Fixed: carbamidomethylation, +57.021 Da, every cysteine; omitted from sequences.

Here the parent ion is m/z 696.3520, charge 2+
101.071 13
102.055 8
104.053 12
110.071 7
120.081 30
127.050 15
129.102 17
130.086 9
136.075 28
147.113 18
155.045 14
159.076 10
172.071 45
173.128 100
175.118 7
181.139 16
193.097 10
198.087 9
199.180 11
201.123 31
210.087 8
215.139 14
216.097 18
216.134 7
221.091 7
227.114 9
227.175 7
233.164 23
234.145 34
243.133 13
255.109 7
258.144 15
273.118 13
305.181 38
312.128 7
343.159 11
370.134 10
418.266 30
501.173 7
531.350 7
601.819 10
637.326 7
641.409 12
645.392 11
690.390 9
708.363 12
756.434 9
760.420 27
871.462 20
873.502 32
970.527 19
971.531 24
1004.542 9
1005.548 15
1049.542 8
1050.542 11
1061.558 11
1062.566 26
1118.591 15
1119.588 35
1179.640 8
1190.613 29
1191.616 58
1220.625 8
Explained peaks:
147.113 y1 +K
234.145 y2 +S
305.181 y3 +A
418.266 y4 +L
531.350 y5 +I
645.392 y6 +N
760.420 y7 +D
873.502 y8 +L
1004.542 y9 +M
1061.558 y10 +G
1118.591 y11 +G
172.071 b2 +GN
273.118 b3 +T
129.102 y1-H2O
130.086 y1-NH3
216.134 y2-H2O
155.045 b2-NH3
255.109 b3-H2O
312.128 b4-H2O
370.134 b5-NH3
501.173 b6-NH3
198.087 int. TGG-H2O
216.097 int. TGG
343.159 int. LDN
104.053 immonium M
1005.548 y9 13C
1062.566 y10 13C
1119.588 y11 13C
Best match: GNTGGMLDNILASK isolated at M+1 (confidence 0.90)
Elemental formula: C57H99N17O21S
Cleavages seen: 12 of 13
From protein: ATP-citrate synthase (ACLY, P53396)
Position in protein: 637-650
Protein's organism: Homo sapiens
Measured neutral mass: 1390.689 Da (M+1 peak)

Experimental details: Derived from Homo sapiens. The sample: strain: HCA2-hTert; material: primary fibroblasts; genotype: ATG7 knockout; treatment: heavy SILAC labeling (13C6 Arg, 13C6 Lys); time: 2 days of labeling; medium: SILAC MEM with 15% dialyzed FBS; setting: confluent quiescent culture. Precursor fragmentation: HCD.